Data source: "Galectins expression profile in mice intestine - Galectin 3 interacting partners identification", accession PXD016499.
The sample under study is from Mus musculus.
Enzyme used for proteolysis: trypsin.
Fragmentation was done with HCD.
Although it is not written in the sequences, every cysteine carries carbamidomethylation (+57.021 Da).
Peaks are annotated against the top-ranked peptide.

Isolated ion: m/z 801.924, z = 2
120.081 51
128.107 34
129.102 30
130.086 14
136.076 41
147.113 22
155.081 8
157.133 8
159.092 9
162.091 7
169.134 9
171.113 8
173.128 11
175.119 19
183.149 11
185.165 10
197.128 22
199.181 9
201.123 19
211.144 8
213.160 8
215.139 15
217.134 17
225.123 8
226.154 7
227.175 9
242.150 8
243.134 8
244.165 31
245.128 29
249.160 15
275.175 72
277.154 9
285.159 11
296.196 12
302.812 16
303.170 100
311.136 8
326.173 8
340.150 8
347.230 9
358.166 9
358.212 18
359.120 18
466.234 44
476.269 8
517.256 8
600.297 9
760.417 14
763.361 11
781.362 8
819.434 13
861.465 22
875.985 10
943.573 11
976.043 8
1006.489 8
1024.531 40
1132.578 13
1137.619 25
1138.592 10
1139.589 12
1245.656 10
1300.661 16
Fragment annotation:
y1	147.113
y2	244.165
y8	760.417
y9	861.465
y10	1024.531
y11	1137.619
y12	1300.661
b2	303.170
b3	466.234
y1-H2O	129.102
y1-NH3	130.086
y2-H2O	226.154
b2-H2O	285.159
a1	128.107
a2	275.175
int(GL)	171.113
int(LP-CO)	183.149
int(LP)	211.144
int(YI-CO)	249.160
int(YI)	277.154
int(FY)	311.136
imm. F	120.081
imm. Y	136.076
Suggested sequence: (+42.01)-LFYIYTSGTTGLPK
Confidence: 80%
Competing matches: none of these, 20%
Observed mass: 1601.833 Da